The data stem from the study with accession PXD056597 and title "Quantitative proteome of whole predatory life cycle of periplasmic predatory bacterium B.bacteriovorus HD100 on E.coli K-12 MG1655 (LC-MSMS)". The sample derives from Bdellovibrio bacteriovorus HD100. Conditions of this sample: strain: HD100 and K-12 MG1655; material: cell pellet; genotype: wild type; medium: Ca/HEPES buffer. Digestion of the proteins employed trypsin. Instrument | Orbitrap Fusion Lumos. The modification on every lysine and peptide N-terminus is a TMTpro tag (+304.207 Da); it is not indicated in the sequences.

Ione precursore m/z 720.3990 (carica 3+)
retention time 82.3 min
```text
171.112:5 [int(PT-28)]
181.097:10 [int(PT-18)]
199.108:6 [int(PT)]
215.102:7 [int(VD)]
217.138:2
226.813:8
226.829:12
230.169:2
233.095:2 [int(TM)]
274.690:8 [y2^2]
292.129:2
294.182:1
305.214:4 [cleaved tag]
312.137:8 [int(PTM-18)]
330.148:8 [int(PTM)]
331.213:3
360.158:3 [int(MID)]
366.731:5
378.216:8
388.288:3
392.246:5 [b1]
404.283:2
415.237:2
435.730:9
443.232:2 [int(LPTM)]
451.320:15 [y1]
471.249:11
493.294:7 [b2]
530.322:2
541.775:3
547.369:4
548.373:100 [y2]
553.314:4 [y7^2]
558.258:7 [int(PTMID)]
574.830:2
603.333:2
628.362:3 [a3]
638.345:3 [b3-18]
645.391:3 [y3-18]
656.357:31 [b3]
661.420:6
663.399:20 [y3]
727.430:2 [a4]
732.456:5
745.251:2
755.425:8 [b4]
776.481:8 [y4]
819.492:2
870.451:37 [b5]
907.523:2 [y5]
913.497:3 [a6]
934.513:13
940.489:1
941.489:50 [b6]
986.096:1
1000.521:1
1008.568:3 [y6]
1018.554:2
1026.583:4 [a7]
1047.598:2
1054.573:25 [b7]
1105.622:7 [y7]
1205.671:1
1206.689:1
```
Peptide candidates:
1. STYVDALPTMIDPK - 99%
Modified residues: only the fixed ones; Bond coverage: 13 of 13; Precursor neutral mass: 2158.175 Da